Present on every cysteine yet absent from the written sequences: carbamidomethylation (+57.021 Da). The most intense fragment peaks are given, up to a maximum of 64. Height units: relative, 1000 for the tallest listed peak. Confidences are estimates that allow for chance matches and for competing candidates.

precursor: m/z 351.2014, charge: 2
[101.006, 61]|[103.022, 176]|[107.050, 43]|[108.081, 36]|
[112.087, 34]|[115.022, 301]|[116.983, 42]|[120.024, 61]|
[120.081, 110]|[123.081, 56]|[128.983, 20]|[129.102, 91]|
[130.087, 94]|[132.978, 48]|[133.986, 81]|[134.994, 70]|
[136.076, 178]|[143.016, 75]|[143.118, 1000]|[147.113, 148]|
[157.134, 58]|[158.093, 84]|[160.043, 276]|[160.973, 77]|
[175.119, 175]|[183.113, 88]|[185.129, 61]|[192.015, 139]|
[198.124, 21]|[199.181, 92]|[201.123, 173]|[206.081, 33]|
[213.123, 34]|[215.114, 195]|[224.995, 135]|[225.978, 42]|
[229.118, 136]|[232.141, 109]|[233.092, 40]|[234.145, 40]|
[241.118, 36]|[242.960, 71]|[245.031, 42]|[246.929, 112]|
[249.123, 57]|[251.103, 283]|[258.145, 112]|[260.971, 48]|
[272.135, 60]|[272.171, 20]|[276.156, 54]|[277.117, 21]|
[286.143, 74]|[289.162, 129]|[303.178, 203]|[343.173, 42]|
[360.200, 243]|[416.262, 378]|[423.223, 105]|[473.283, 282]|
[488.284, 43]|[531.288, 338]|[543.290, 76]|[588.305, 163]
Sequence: DLGLAGR
Assignment confidence: very likely
Next best: DLGLGAR, long shot
Molecular formula: C29H52N10O10
Theoretical neutral mass: 700.3868 Da
Error: +2.1 ppm
Backbone bonds with an ion: 5 of 6
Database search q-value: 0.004
Species: Mus musculus
Measured neutral mass: 700.388 Da
Fragment matches (first sequence):
[101.006, 61] (none)|[103.022, 176] (none)|[107.050, 43] (none)|[108.081, 36] (none)|
[112.087, 34] (imm(R-17))|[115.022, 301] (none)|[116.983, 42] (none)|[120.024, 61] (none)|
[120.081, 110] (none)|[123.081, 56] (none)|[128.983, 20] (none)|[129.102, 91] (none)|
[130.087, 94] (none)|[132.978, 48] (none)|[133.986, 81] (none)|[134.994, 70] (none)|
[136.076, 178] (none)|[143.016, 75] (none)|[143.118, 1000] (none)|[147.113, 148] (none)|
[157.134, 58] (none)|[158.093, 84] (y1-17)|[160.043, 276] (none)|[160.973, 77] (none)|
[175.119, 175] (y1)|[183.113, 88] (none)|[185.129, 61] (none)|[192.015, 139] (none)|
[198.124, 21] (none)|[199.181, 92] (none)|[201.123, 173] (a2)|[206.081, 33] (none)|
[213.123, 34] (none)|[215.114, 195] (y2-17)|[224.995, 135] (none)|[225.978, 42] (none)|
[229.118, 136] (b2)|[232.141, 109] (y2)|[233.092, 40] (none)|[234.145, 40] (none)|
[241.118, 36] (none)|[242.960, 71] (none)|[245.031, 42] (none)|[246.929, 112] (none)|
[249.123, 57] (none)|[251.103, 283] (none)|[258.145, 112] (a3)|[260.971, 48] (none)|
[272.135, 60] (none)|[272.171, 20] (none)|[276.156, 54] (none)|[277.117, 21] (none)|
[286.143, 74] (b3)|[289.162, 129] (none)|[303.178, 203] (y3)|[343.173, 42] (none)|
[360.200, 243] (none)|[416.262, 378] (y4)|[423.223, 105] (none)|[473.283, 282] (y5)|
[488.284, 43] (none)|[531.288, 338] (none)|[543.290, 76] (none)|[588.305, 163] (none)

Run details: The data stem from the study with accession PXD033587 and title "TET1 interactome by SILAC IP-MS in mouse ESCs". The sample originates from Mus musculus. Sample conditions: material: embryonic stem cells; silac mix: Tet1 FLAG IP (light) vs empty vector IP (heavy). The peptides result from digestion with trypsin. Mass spectrometer LTQ Orbitrap Velos, fragmentation HCD.